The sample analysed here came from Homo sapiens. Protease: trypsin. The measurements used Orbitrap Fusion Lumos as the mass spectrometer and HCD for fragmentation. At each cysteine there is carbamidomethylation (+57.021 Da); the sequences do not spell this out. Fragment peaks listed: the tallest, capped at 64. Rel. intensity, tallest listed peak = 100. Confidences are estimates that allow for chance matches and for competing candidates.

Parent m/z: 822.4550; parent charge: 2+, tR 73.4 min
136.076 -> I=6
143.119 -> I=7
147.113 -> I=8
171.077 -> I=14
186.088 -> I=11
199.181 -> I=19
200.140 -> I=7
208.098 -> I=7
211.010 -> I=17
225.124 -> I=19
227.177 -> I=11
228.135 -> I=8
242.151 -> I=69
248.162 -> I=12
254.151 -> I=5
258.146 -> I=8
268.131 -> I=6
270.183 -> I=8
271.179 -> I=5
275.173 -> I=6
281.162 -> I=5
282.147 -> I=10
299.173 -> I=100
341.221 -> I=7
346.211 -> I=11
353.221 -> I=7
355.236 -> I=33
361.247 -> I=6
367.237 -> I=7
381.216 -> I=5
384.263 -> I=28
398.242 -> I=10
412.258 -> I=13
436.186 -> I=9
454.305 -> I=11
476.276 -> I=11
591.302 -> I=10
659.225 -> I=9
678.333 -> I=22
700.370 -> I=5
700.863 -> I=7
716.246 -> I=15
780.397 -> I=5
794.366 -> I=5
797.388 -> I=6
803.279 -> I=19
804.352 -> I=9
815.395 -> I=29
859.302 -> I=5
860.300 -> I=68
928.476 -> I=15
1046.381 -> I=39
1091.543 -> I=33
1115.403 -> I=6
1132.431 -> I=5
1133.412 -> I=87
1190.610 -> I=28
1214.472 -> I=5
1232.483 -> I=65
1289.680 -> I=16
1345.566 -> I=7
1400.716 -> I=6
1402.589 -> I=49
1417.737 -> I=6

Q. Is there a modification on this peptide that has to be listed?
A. Yes. The peptide carries the following: deamidation on N10 and deamidation on N11.

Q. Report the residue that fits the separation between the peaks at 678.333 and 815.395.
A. Peak-to-peak difference 137.062; matches histidine (H), residue mass 137.059.

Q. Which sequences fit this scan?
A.
1) LLQVVYLHSN[Deamidated]N[Deamidated]ITK, probability 0.99

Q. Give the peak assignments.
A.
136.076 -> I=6 [imm Y]
143.119 -> I=7 [unknown]
147.113 -> I=8 [y1+]
171.077 -> I=14 [unknown]
186.088 -> I=11 [unknown]
199.181 -> I=19 [a2+]
200.140 -> I=7 [unknown]
208.098 -> I=7 [unknown]
211.010 -> I=17 [unknown]
225.124 -> I=19 [unknown]
227.177 -> I=11 [b2+]
228.135 -> I=8 [unknown]
242.151 -> I=69 [unknown]
248.162 -> I=12 [y2+]
254.151 -> I=5 [unknown]
258.146 -> I=8 [unknown]
268.131 -> I=6 [unknown]
270.183 -> I=8 [unknown]
271.179 -> I=5 [unknown]
275.173 -> I=6 [unknown]
281.162 -> I=5 [unknown]
282.147 -> I=10 [unknown]
299.173 -> I=100 [unknown]
341.221 -> I=7 [internal LQV]
346.211 -> I=11 [unknown]
353.221 -> I=7 [unknown]
355.236 -> I=33 [b3+]
361.247 -> I=6 [y3+]
367.237 -> I=7 [unknown]
381.216 -> I=5 [unknown]
384.263 -> I=28 [unknown]
398.242 -> I=10 [unknown]
412.258 -> I=13 [unknown]
436.186 -> I=9 [unknown]
454.305 -> I=11 [b4+]
476.276 -> I=11 [y4+]
591.302 -> I=10 [y5+]
659.225 -> I=9 [unknown]
678.333 -> I=22 [y6+]
700.370 -> I=5 [y12-H2O++]
700.863 -> I=7 [y12-NH3++]
716.246 -> I=15 [unknown]
780.397 -> I=5 [unknown]
794.366 -> I=5 [unknown]
797.388 -> I=6 [y7-H2O+]
803.279 -> I=19 [unknown]
804.352 -> I=9 [unknown]
815.395 -> I=29 [y7+]
859.302 -> I=5 [unknown]
860.300 -> I=68 [unknown]
928.476 -> I=15 [y8+]
1046.381 -> I=39 [unknown]
1091.543 -> I=33 [y9+]
1115.403 -> I=6 [unknown]
1132.431 -> I=5 [unknown]
1133.412 -> I=87 [unknown]
1190.610 -> I=28 [y10+]
1214.472 -> I=5 [unknown]
1232.483 -> I=65 [unknown]
1289.680 -> I=16 [y11+]
1345.566 -> I=7 [unknown]
1400.716 -> I=6 [y12-NH3+]
1402.589 -> I=49 [unknown]
1417.737 -> I=6 [y12+]

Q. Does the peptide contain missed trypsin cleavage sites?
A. No site was missed.